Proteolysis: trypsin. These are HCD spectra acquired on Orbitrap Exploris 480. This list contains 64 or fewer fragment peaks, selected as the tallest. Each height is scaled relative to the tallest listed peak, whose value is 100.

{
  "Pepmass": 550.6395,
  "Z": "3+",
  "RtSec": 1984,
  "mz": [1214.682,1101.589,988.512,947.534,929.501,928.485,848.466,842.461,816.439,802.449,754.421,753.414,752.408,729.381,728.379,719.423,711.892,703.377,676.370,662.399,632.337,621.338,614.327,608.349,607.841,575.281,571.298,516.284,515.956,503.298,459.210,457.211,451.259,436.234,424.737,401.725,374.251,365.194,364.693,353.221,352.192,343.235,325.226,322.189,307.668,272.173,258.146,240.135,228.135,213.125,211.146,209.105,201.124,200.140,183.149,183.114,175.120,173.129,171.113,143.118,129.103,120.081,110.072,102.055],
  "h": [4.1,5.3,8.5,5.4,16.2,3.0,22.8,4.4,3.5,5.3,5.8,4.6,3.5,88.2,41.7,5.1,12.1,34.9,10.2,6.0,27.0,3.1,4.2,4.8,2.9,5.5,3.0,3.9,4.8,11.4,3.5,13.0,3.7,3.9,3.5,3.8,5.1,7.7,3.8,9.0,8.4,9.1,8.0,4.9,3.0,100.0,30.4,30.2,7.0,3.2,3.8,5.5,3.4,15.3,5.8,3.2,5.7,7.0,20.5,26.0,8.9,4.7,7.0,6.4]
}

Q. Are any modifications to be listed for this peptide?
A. No, nothing to report.

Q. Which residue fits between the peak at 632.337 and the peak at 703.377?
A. The gap equals 71.040 and corresponds to alanine (A), which has a residue mass of 71.037.

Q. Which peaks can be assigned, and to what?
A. 102.055 = imm. E; 110.072 = imm. H; 129.103 = y(1)-H2O; 200.140 = a(2); 228.135 = b(2); 307.668 = y(5)-H2O^2; 322.189 = int LAH; 352.192 = y(6)^2; 374.251 = y(3); 401.725 = y(7)^2; 424.737 = b(8)^2; 436.234 = b(4); 503.298 = y(4); 607.841 = y(11)^2; 614.327 = y(5)-H2O; 632.337 = y(5); 662.399 = b(6); 676.370 = y(12)^2; 703.377 = y(6); 711.892 = y(13)^2; 719.423 = b(7); 752.408 = b(14)^2; 802.449 = y(7); 848.466 = b(8); 947.534 = b(9); 988.512 = y(9); 1101.589 = y(10); 1214.682 = y(11)

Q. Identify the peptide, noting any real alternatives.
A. {"NLAHLIGEVAEEARK": "99%"}

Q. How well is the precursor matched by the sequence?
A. Since the calculated m/z is 550.6372, the error works out to +4.2 ppm.